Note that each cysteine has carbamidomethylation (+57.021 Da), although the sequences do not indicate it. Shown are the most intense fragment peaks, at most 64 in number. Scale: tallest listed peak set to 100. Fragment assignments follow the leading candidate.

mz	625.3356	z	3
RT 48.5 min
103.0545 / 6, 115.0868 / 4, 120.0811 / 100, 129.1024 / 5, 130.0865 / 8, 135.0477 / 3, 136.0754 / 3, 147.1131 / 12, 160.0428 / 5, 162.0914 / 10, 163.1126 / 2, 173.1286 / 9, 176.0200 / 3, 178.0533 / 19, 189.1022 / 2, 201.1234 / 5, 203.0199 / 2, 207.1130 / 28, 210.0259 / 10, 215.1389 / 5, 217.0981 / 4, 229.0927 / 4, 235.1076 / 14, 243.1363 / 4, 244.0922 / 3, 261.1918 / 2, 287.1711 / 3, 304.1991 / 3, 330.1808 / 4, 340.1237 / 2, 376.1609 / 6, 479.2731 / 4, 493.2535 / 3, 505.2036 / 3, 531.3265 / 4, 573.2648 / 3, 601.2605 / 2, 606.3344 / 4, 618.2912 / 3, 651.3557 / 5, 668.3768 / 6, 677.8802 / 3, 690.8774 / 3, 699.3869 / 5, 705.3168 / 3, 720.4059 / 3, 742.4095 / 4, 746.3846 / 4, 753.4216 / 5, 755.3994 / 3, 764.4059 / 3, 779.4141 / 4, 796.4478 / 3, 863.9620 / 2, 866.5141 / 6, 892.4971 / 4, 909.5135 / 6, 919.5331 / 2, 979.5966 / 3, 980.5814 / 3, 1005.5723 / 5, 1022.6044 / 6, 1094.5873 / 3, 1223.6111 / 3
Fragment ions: 147.1131: y1, 304.1991: y2, 531.3265: y4, 668.3768: y5, 796.4478: y6, 909.5135: y7, 1022.6044: y8, 699.3869: y11^2, 863.9620: y14^2, 235.1076: b2, 705.3168: b6, 129.1024: y1-H2O, 130.0865: y1-NH3, 287.1711: y2-NH3, 651.3557: y5-NH3, 779.4141: y6-NH3, 892.4971: y7-NH3, 1005.5723: y8-NH3, 690.8774: y11-NH3^2, 755.3994: y12-NH3^2, 217.0981: b2-H2O, 330.1808: b3-H2O, 573.2648: b5-H2O, 207.1130: a2, 173.1286: internal SL-CO, 201.1234: internal SL, 229.0927: internal NN, 244.0922: internal EN, 376.1609: internal NNF, 493.2535: internal LQHN, 505.2036: internal ENNF, 120.0811: F immonium
Suggested sequence: FSLENNFLLQHNIR(+0.98)K - 90%
PTMs: citrullination on R14
Monoisotopic mass: 1872.9846 Da
Explained intensity: 67%
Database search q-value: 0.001
Species: Homo sapiens
Order not fixed by the main ion series: L3-E4, N12-I13

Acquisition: Proteolysis: trypsin. Instrument: Q Exactive, HCD.